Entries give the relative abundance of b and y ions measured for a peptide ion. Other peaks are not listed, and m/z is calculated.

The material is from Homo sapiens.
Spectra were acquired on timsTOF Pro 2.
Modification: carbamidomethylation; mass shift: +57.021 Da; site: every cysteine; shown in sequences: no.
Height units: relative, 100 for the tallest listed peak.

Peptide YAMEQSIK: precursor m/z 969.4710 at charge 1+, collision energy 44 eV
347.2289(81.54%) (y3)
495.1908(100.00%) (b4)
710.2814(60.79%) (b6)
735.3705(96.14%) (y6)
806.4077(96.14%) (y7)
823.3655(50.78%) (b7)

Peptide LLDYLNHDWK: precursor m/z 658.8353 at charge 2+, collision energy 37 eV
333.1921(45.73%) (y2)
342.2024(56.69%) (b3)
448.2191(42.07%) (y3)
585.2780(39.01%) (y4)
699.3209(50.59%) (y5)
812.4050(100.00%) (y6)
975.4683(66.46%) (y7)
1090.4952(31.10%) (y8)
1203.5793(53.03%) (y9)

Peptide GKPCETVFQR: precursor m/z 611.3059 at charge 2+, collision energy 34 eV
549.3143(58.74%) (y4)
572.2497(52.39%) (b5)
650.3621(52.78%) (y5)
779.4046(90.48%) (y6)
919.4342(19.84%) (b8)
939.4353(100.00%) (y7)
1036.4880(96.04%) (y8)

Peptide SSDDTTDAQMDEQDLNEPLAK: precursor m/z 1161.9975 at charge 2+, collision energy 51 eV
405.1252(73.93%) (b4)
428.2867(100.00%) (y4)
506.1729(52.78%) (b5)
557.3293(86.33%) (y5)
607.2206(31.05%) (b6)
671.3723(12.42%) (y6)
722.2475(91.94%) (b7)
784.4564(31.05%) (y7)
793.2846(62.74%) (b8)
899.4833(37.26%) (y8)
921.3432(82.62%) (b9)
1052.3837(32.30%) (b10)
1167.4106(62.74%) (b11)
1402.6519(37.89%) (y12)
1530.7104(59.62%) (y13)

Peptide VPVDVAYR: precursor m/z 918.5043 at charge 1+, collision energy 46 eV
411.2238(100.00%) (b4)
508.2878(27.27%) (y4)
581.3293(78.81%) (b6)
623.3148(75.78%) (y5)
744.3926(57.57%) (b7)

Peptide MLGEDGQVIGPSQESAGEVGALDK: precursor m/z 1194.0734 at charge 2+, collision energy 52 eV
503.2824(67.72%) (y5)
546.2228(100.00%) (b5)
602.3508(34.79%) (y6)
731.3029(72.66%) (b7)
731.3934(30.44%) (y7)
788.4149(69.58%) (y8)
830.3713(36.04%) (b8)
859.4520(23.61%) (y9)
943.4553(55.27%) (b9)
946.4840(26.10%) (y10)
1000.4768(64.60%) (b10)
1184.5616(65.82%) (b12)
1387.6699(32.30%) (y14)
1444.6914(79.49%) (y15)

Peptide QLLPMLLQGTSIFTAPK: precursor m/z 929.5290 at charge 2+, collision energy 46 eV
242.1499(100.00%) (b2)
355.2340(24.77%) (b3)
416.2504(73.39%) (y4)
583.3272(82.57%) (b5)
676.4028(23.85%) (y6)
696.4113(65.14%) (b6)
921.5040(69.73%) (y9)
937.5540(40.36%) (b8)
1049.5626(52.29%) (y10)
1162.6466(63.28%) (y11)
1503.8240(77.05%) (y14)

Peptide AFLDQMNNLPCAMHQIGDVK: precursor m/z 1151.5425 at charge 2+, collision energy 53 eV
418.2296(75.88%) (y4)
531.3137(89.65%) (y5)
575.2824(25.29%) (b5)
659.3723(100.00%) (y6)
796.4312(83.89%) (y7)
927.4717(94.24%) (y8)
934.4088(37.94%) (b8)
998.5088(62.06%) (y9)
1047.4928(49.41%) (b9)
1158.5394(57.47%) (y10)
1255.5922(63.23%) (y11)
1482.7192(43.68%) (y13)

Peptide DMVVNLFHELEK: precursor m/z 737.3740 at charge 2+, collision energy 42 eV
247.0747(79.15%) (b2)
276.1554(64.01%) (y2)
346.1431(77.00%) (b3)
389.2395(96.39%) (y3)
518.2820(95.70%) (y4)
559.2545(33.11%) (b5)
655.3409(100.00%) (y5)
672.3385(98.58%) (b6)
802.4094(61.87%) (y6)
915.4935(41.72%) (y7)
956.4658(74.80%) (b8)
1029.5364(45.31%) (y8)
1128.6047(51.07%) (y9)
1227.6732(50.34%) (y10)

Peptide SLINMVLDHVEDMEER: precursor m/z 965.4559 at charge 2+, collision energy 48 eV
314.2074(43.82%) (b3)
428.2504(42.70%) (b4)
559.2908(32.03%) (b5)
564.2446(100.00%) (y4)
658.3593(44.38%) (b6)
679.2715(62.35%) (y5)
771.4433(70.80%) (b7)
808.3141(34.28%) (y6)
1023.5292(39.33%) (b9)
1044.4415(62.35%) (y8)
1122.5975(26.42%) (b10)
1159.4684(57.86%) (y9)
1272.5525(41.58%) (y10)
1371.6208(38.21%) (y11)
1502.6614(37.65%) (y12)
1616.7043(5.62%) (y13)